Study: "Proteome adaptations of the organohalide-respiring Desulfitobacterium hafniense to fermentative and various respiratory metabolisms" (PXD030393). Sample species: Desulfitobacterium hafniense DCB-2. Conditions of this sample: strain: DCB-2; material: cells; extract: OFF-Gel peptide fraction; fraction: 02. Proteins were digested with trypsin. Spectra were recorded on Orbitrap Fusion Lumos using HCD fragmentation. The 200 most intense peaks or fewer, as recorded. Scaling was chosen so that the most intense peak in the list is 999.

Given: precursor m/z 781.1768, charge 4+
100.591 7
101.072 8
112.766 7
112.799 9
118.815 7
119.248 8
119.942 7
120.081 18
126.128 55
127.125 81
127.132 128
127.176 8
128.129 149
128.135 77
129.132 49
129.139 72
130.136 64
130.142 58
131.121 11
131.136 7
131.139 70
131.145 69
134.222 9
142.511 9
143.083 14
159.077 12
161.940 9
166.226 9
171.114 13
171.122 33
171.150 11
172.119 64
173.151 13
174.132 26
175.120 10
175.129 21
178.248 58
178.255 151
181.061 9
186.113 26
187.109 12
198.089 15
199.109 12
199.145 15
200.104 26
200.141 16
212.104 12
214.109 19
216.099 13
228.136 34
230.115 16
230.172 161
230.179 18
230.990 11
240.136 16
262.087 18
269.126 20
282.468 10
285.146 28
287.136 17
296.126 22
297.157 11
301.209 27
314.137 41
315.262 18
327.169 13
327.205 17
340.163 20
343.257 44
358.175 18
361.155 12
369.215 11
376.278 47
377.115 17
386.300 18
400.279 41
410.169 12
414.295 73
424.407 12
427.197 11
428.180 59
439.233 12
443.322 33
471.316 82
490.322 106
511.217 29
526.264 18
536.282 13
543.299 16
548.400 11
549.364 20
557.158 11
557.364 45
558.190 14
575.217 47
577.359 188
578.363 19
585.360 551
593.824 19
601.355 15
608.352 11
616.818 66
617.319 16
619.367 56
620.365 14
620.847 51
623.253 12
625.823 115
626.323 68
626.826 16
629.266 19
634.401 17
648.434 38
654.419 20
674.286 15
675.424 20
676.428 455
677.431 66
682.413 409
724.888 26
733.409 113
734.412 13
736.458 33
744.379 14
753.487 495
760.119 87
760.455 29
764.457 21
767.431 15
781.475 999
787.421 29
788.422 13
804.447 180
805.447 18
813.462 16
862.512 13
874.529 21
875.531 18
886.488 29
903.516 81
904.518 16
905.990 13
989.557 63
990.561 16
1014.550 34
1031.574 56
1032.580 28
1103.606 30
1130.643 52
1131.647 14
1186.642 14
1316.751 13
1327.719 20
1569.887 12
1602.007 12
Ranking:
1) [TMT6plex]-AIYVPTDNM[Oxidation]VVSAAQSVVQVANENK[TMT6plex], very high
Intensity explained: 43%; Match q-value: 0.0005; Protein: ABC transporter substrate-binding protein (Dhaf_2828, B8FXD3); Observed mass: 3120.678 Da; Cleavage: one end was not made by the enzyme; Residues whose order the peaks leave open: P5-T6, M9-Q15, S16-V17
Assigned peaks: 101.072 = immonium Q; 126.128 = reporter; 127.125 = reporter; 127.132 = reporter; 128.129 = reporter; 128.135 = reporter; 129.132 = reporter; 129.139 = reporter; 130.136 = reporter; 130.142 = reporter; 131.136 = reporter; 131.139 = reporter; 131.145 = reporter; 212.104 = internal-SAA-H2O; 230.115 = internal-SAA; 230.172 = intact tag; 269.126 = internal-AQS-H2O; 287.136 = internal-AQS; 296.126 = internal-PTD-H2O; 301.209 = b1; 314.137 = internal-PTD; 327.205 = internal-VVQ; 358.175 = internal-SAAQ; 361.155 = internal-NM[Oxidation]V; 376.278 = y1; 377.115 = internal-DNM[Oxidation]; 386.300 = a2; 414.295 = b2; 428.180 = internal-PTDN; 490.322 = y2; 549.364 = a3; 575.217 = internal-PTDNM[Oxidation]; 577.359 = b3; 578.363 = b3 iso1; 601.355 = y3-H2O; 619.367 = y3; 620.365 = y3 iso1; 648.434 = a4; 674.286 = internal-PTDNM[Oxidation]V; 676.428 = b4; 677.431 = b4 iso1; 733.409 = y4; 734.412 = y4 iso1; 787.421 = y5-NH3; 788.422 = y5-NH3 iso1; 804.447 = y5; 805.447 = y5 iso1; 874.529 = b6; 875.531 = b6 iso1; 886.488 = y6-NH3; 903.516 = y6; 904.518 = y6 iso1; 989.557 = b7; 990.561 = b7 iso1; 1014.550 = y7-NH3; 1031.574 = y7; 1032.580 = y7 iso1; 1103.606 = b8; 1130.643 = y8; 1131.647 = y8 iso1; 1186.642 = b9-CH4SO; 1316.751 = y10